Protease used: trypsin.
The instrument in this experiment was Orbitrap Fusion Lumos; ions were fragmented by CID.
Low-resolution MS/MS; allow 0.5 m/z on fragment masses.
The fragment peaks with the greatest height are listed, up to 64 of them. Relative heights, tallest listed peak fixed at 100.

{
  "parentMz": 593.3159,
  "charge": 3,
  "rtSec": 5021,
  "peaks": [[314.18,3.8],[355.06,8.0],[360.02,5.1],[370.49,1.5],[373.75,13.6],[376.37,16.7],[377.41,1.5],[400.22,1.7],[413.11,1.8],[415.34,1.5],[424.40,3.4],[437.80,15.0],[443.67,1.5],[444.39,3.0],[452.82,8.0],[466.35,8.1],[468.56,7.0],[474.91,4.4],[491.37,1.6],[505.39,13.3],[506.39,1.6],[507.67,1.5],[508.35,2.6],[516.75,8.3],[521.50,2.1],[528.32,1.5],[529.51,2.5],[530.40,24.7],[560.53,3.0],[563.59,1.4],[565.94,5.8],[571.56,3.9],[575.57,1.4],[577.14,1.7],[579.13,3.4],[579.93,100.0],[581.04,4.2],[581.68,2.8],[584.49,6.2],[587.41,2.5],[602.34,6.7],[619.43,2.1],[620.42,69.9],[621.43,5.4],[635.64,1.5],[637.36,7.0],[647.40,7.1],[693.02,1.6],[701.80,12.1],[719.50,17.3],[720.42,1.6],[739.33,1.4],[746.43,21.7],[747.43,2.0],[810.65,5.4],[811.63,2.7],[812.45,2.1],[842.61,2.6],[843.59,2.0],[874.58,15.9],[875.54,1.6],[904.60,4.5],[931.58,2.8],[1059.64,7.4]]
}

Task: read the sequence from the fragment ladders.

Precursor m/z 593.3159, charge 3+, neutral mass 1776.926 Da.

Series: y; read from: C-terminus; start: water plus a proton (19.018):
y1 376.37: +357.35 = K(+229.16)
y2 505.39: +129.02 = E
y3 620.42: +115.03 = D
y4 719.50: +99.08 = V
y6 904.60: +185.10 = a gap that could be A + N, or G + Q
From the last y ion to the whole peptide (MH+): 873.33 = an unassigned stretch

b series, N-terminal end first, starting from the mass of a proton (1.007):
b(n) 647.40: +646.39 = an unassigned stretch
b(n) 746.43: +99.03 = V
b(n) 874.58: +128.15 = Q
b(n) 931.58: +57.00 = G
b(n) 1059.64: +128.06 = Q

What the steps support is [646.39]VQGQVDEK(+229.16); they leave the rest open.

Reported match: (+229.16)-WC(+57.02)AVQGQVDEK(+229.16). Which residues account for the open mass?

646.39 Da is (+229.16)-WC(+57.02)A, whose residues add up to 646.310.
Peptide mass: 1776.923 Da (calculated).

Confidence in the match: 0.99
Fragment ions:
373.75: b4++
376.37: y1
377.41: y1 isotope
424.40: y5++
437.80: b5++
452.82: y6++
466.35: b6++
505.39: y2
506.39: y2 isotope
516.75: y7++
530.40: b7++
579.93: b8++
619.43: a3
620.42: y3
621.43: y3 isotope
637.36: b9++
647.40: b3
701.80: b10++
719.50: y4
720.42: y4 isotope
746.43: b4
747.43: b4 isotope
874.58: b5
875.54: b5 isotope
904.60: y6
931.58: b6
1059.64: b7